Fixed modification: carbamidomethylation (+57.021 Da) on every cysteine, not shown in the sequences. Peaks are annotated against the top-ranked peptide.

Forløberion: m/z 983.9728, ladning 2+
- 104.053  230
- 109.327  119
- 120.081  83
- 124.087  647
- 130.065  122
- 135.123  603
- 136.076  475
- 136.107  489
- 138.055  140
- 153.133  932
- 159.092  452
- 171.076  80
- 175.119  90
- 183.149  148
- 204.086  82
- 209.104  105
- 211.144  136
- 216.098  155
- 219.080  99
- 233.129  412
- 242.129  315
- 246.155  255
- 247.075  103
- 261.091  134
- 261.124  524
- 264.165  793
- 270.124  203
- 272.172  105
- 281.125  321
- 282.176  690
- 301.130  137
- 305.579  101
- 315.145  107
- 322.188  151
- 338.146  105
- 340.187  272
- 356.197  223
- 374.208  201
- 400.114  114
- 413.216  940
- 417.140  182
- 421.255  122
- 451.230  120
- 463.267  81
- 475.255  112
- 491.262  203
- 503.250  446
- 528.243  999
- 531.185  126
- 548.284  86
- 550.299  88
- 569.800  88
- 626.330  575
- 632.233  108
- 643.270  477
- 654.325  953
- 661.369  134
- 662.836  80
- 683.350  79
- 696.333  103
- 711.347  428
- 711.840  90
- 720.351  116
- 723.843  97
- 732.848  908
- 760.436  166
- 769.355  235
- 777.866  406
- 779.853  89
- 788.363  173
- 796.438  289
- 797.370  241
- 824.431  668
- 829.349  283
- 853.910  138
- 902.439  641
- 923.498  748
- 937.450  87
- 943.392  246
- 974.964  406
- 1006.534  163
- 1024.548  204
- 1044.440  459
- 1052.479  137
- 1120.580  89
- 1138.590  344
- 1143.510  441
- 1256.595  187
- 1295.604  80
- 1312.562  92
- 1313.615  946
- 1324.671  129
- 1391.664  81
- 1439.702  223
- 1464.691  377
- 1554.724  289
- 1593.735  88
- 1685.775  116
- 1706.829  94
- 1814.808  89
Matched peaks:
m/z 104.053: imm(M)
m/z 135.123: y1-H2O
m/z 136.076: imm(Y)
m/z 136.107: y1-NH3
m/z 153.133: y1
m/z 159.092: imm(W)
m/z 183.149: internal PI-CO
m/z 211.144: internal PI
m/z 216.098: internal TN
m/z 219.080: internal DM-CO
m/z 233.129: a2
m/z 247.075: internal DM
m/z 261.091: internal ME
m/z 261.124: b2
m/z 264.165: y2-H2O
m/z 282.176: y2
m/z 301.130: internal NW
m/z 340.187: internal PIE
m/z 356.197: b3-H2O
m/z 374.208: b3
m/z 413.216: y3
m/z 417.140: internal WDD
m/z 421.255: internal HGII
m/z 475.255: a4
m/z 503.250: b4
m/z 528.243: y4
m/z 531.185: internal NWDD
m/z 569.800: b10++
m/z 643.270: y5
m/z 654.325: b11-NH3++
m/z 662.836: b11++
m/z 711.347: b12-H2O++
m/z 711.840: b12-NH3++
m/z 720.351: b12++
m/z 723.843: y12-H2O++
m/z 732.848: y12++
m/z 769.355: b13-NH3++
m/z 777.866: b13++
m/z 788.363: y13-H2O++
m/z 797.370: y13++
m/z 829.349: y6
m/z 853.910: y14++
m/z 902.439: y15++
m/z 923.498: b8
m/z 943.392: y7
m/z 974.964: precursor-H2O++
m/z 1006.534: b9-H2O
m/z 1024.548: b9
m/z 1044.440: y8
m/z 1120.580: b10-H2O
m/z 1138.590: b10
m/z 1324.671: b11
m/z 1439.702: b12
m/z 1464.691: y12
m/z 1554.724: b13
m/z 1593.735: y13
m/z 1685.775: b14
m/z 1706.829: y14
m/z 1814.808: b15
Rank 1: YPIEHGIITNWDDMEK[+6.0201] (almost certain)
Formula: C82[13C]6H129N21O28S; Intensity explained: 71%; Cleavages seen: 12 of 15; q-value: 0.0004; Order taken from the database: H5-I8

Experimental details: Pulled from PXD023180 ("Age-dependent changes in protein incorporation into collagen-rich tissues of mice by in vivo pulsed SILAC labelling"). This one is from Mus musculus. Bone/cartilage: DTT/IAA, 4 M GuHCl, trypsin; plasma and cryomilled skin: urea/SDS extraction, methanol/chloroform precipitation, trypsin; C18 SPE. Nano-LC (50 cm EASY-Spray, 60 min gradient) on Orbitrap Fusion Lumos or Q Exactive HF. Conditions of this sample: treatment: pulsed SILAC heavy lysine diet. Peptides were generated by digestion with trypsin. Fragment ions were generated by HCD.